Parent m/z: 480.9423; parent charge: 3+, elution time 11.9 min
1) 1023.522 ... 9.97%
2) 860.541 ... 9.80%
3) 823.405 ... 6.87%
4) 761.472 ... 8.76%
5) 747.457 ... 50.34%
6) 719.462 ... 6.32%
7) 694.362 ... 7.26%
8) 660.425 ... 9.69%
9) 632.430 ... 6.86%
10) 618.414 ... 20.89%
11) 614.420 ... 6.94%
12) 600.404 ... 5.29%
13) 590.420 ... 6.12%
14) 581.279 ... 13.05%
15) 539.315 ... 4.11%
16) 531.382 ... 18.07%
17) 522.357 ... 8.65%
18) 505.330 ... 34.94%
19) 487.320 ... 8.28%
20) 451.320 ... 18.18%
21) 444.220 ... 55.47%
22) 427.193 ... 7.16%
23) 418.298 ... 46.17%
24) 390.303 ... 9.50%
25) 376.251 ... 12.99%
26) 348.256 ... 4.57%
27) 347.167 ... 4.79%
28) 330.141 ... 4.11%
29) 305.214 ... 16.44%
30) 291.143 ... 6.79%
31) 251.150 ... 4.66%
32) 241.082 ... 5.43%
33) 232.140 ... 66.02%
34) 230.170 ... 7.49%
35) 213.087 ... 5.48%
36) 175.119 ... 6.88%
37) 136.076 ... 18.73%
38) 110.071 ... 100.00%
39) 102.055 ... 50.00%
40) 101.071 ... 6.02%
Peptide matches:
1. [+304.2071]-LSIELHPDGR, 99%
Modifications: a TMTpro tag on the N-terminus
Monoisotopic mass: 1439.8057 Da
Explained intensity: 80%
Bond coverage: 9 of 9
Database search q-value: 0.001
Neutral mass: 1439.805 Da
Stretches of unproven order: none
Peak annotations:
y1: 175.119
y2: 232.140
y3: 347.167
y4: 444.220
y5: 581.279
y5²⁺: 291.143
y6: 694.362
y7: 823.405
y9: 1023.522
b1: 418.298
b2: 505.330
b3: 618.414
b4: 747.457
b5: 860.541
y3-NH3: 330.141
y4-NH3: 427.193
b2-H2O: 487.320
b3-H2O: 600.404
a1: 390.303
a3: 590.420
a4: 719.462
internal-PD: 213.087
internal-LH: 251.150
Imm-E: 102.055
Imm-H: 110.071
intact tag: 305.214

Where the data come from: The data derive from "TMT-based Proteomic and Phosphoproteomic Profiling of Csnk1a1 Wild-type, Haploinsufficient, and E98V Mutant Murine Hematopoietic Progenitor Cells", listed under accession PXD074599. Species of origin: Mus musculus. The sample: material: hematopoietic progenitor cells; extract: total proteome; mixed genotypes: Csnk1a1 wild type, heterozygous floxed, haploinsufficient, E98V mutant; fraction: 28. Protease for the digest: trypsin. Precursors were fragmented using HCD; instrument: Orbitrap Exploris 480.